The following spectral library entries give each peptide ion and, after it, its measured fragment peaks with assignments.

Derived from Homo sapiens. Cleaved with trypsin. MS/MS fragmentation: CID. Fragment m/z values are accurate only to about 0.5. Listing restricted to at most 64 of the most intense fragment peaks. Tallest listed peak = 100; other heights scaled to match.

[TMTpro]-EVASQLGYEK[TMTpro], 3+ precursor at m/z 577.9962
253.12 21
279.14 9
320.24 4
326.15 9
328.17 18
372.21 11 y3++
400.70 7 y4++
401.20 6
410.22 8 b5++
425.17 5
426.20 12
427.13 5
430.28 6
450.27 4
451.32 97 y1
452.29 11 y1 M+1
457.18 11 y5++
457.78 7
466.76 39 b6++
467.30 12
495.23 100 b7++
495.76 31
505.12 5
508.22 10
518.34 14
554.11 4
558.96 8
560.31 10
562.32 17 y2-H2O
562.85 6
563.39 6
564.54 10
565.40 5
565.91 7
566.45 5
567.59 7
568.75 6
569.25 12
569.73 9
572.00 8 p-H2O+++
572.32 8
604.28 14 b3
633.08 5
641.27 45 b9++
641.83 20
642.32 5
647.82 19
650.66 5
653.56 4
654.04 8
662.18 4
670.48 4
704.31 8
743.43 20 y3
744.38 7 y3 M+1
761.89 11
800.43 26 y4
801.24 12 y4 M+1
819.43 22 b5
820.42 8 b5 M+1
876.43 11
932.55 12 b6
989.59 30 b7
990.54 10 b7 M+1
Est. probability: 0.99

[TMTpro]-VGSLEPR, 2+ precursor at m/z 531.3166
175.13 6 y1
254.16 3 y2-H2O
255.15 6 y2-NH3
272.20 64 y2
272.71 2
273.19 5
295.39 1
305.27 1
376.31 2
387.28 3
404.25 9 b1
430.24 1
440.26 1
440.76 3
441.20 3
449.26 1
449.76 3
451.29 5
461.29 2
479.23 2
487.29 1
500.43 1
500.82 1
501.26 2
501.81 1
508.45 1
509.47 2
510.30 1
513.33 4
513.78 1
514.27 1
514.75 1
515.30 3
519.57 2
522.26 10 p-H2O++
522.80 7
523.30 2
525.26 3
525.73 2
543.10 1
548.26 2
633.38 1
643.42 1
658.37 6 y6
659.34 1 y6 M+1
661.39 5 b4
675.38 2
762.45 3 a5
789.45 3
790.03 1
790.48 100 b5
791.46 18 b5 M+1
832.46 2
833.40 1
887.55 2
900.47 4
901.48 9
902.39 5
903.45 3
904.46 6
905.48 9
906.52 13
907.52 12
908.51 2
Est. probability: 0.95